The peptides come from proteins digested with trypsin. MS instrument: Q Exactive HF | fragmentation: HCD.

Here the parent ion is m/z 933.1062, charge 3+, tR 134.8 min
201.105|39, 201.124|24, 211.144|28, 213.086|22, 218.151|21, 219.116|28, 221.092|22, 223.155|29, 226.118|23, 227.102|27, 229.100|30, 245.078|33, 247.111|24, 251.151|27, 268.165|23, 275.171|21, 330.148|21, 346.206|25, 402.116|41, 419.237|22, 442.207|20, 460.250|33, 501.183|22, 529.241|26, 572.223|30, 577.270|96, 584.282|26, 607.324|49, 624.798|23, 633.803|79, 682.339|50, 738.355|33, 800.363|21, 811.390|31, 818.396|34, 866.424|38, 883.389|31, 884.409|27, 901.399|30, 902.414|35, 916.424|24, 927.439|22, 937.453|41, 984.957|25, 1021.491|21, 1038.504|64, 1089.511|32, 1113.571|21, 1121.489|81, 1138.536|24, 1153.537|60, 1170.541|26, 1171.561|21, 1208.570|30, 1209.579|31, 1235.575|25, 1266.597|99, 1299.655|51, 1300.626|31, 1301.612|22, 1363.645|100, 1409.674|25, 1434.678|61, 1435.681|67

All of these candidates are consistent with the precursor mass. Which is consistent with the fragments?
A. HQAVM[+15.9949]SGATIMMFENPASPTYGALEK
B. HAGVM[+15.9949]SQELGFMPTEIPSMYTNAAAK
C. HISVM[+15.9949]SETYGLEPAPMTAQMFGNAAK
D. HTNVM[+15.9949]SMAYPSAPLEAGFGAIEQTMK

C: HISVM[+15.9949]SETYGLEPAPMTAQMFGNAAK. b and y ion matches: 1 for A, 2 for B, 16 for C and 0 for D.

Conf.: firm, 99%
Peak annotations: y2 218.151 | y5 460.250 | y6 607.324 | y7 738.355 | y8 866.424 | y9 937.453 | y10 1038.504 | y12 1266.597 | y12++ 633.803 | y14 1434.678 | b2 251.151 | b5 584.282 | b7 800.363 | b8 901.399 | b10 1121.489 | b12 1363.645 | y2-NH3 201.124 | y10-NH3 1021.491 | y12-H2O++ 624.798 | b4-H2O 419.237 | b8-H2O 883.389 | b8-H2O++ 442.207 | a2 223.155 | precursor-NH3+++ 927.439 | PM-CO internal 201.105 | VM[+15.9949]-CO internal 219.116 | YG internal 221.092 | EP internal 227.102 | PM internal 229.100 | VM[+15.9949] internal 247.111 | PMT internal 330.148 | PMTAQ internal 529.241 | y14 isotope 1435.681